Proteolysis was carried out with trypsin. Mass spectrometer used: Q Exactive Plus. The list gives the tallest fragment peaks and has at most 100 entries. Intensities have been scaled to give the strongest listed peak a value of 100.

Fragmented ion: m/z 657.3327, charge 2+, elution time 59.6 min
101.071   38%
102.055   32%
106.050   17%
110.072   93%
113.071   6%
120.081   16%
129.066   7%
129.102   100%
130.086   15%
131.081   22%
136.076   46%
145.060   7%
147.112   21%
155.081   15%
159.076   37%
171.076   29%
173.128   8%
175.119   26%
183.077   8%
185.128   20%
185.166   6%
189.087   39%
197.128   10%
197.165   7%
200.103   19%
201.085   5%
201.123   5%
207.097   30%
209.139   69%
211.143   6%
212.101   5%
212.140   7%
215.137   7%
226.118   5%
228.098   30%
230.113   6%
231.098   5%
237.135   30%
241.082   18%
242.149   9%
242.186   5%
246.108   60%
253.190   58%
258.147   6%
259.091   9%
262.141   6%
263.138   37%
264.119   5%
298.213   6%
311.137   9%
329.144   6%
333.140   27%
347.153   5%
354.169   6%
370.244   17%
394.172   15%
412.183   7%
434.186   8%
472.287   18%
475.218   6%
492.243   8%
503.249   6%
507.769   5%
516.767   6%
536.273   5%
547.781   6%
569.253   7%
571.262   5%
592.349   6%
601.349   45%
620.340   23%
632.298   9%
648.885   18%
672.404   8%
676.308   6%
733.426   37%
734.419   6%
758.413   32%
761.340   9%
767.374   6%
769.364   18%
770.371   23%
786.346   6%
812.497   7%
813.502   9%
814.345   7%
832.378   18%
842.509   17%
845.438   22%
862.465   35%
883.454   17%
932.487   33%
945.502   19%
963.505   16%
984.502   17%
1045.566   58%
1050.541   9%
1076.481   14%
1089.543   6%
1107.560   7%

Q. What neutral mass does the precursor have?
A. From (m/z − 1.00728) × 2 we get 1312.651 Da.

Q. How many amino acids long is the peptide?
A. Residue count: 12.

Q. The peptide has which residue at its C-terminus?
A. It is serine (S).

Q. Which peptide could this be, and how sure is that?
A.
1. KLQSYLETSGTS (very strong)

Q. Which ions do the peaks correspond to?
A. 106.05 (y1) | 207.10 (y2) | 264.12 (y3) | 242.19 (b2) | 370.24 (b3) | 620.34 (b5) | 733.43 (b6) | 862.47 (b7) | 963.51 (b8) | 1050.54 (b9) | 1107.56 (b10) | 189.09 (y2-H2O) | 246.11 (y3-H2O) | 333.14 (y4-H2O) | 434.19 (y5-H2O) | 676.31 (y7-H2O) | 845.44 (b7-NH3) | 945.50 (b8-H2O) | 516.77 (b9-H2O++) | 1089.54 (b10-H2O) | 347.15 (internal TSGT) | 492.24 (internal LQSY) | 101.07 (imm(Q)) | 102.06 (imm(E)) | 136.08 (imm(Y))

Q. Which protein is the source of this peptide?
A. Protein AF-9 (Mllt3, A2AM29), residues 558 to 569.